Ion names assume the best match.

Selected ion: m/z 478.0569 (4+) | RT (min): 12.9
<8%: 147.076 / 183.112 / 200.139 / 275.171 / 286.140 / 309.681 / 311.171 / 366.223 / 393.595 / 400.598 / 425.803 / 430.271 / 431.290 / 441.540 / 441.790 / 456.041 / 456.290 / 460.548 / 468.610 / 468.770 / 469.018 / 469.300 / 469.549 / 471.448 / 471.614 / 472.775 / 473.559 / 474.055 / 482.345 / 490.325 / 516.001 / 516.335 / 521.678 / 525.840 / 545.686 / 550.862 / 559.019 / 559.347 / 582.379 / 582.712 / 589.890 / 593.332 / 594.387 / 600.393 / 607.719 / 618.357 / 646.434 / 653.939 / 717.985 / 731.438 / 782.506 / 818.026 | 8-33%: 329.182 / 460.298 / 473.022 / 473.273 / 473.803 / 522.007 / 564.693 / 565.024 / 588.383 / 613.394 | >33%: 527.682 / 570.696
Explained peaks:
y1 +Q 147.076
y2 +K 275.171
y5 +SQK 618.357
y5(2+) 309.681
y6 +I 731.438
y6(2+) 366.223
y7(2+) +K 430.271
y9(2+) +IK 550.862
y10(2+) +V 600.393
y10(3+) 400.598
y13(3+) +PRK 527.682
y14(3+) +E 570.696
y15(3+) +K 613.394
b2 +AK 200.139
b3 +E 329.182
b9(2+) 525.840
b10(2+) +K 589.890
b10(3+) 393.595
b11(2+) +I 646.434
b11(3+) 431.290
b12(3+) +S 460.298
b14(2+) +QK 818.026
b14(3+) 545.686
b15(3+) +K 588.383
y13-17(2+) 782.506
b2-17 183.112
b3-18 311.171
precursor-18(4+) 473.559
precursor-17(4+) 473.803
precursor-17(4+)+i 474.055
Candidates:
1. AKEPRKVIKKISQKKQ [confident]
Elemental formula: C85H157N27O22 | Monoisotopic mass: 1908.1996 Da | Error: -0.6 ppm | Matched intensity: 73% | Bond coverage: 11 of 15 | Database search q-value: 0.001 | Protein: 60S ribosomal protein L27 (CHLRE_17g701650v5, A8IQC1) | Residues: 47-62 | Taxon: Chlamydomonas reinhardtii | Stretches of unproven order: P4-K6, I8-K9, Q13-K14

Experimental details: organism=Chlamydomonas reinhardtii. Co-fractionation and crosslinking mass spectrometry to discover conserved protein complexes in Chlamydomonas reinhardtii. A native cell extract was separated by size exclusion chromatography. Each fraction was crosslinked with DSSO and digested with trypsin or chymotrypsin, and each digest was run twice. Sample conditions: run type: fraction series; strain: UTEX 90; material: whole-cell native extract; treatment: DSSO crosslinking (0.5 mM, 1 hour); extract: size exclusion chromatography fraction of native extract; fraction: SEC fraction 6. The protease used was chymotrypsin. Acquisition: CID on Orbitrap Fusion Lumos.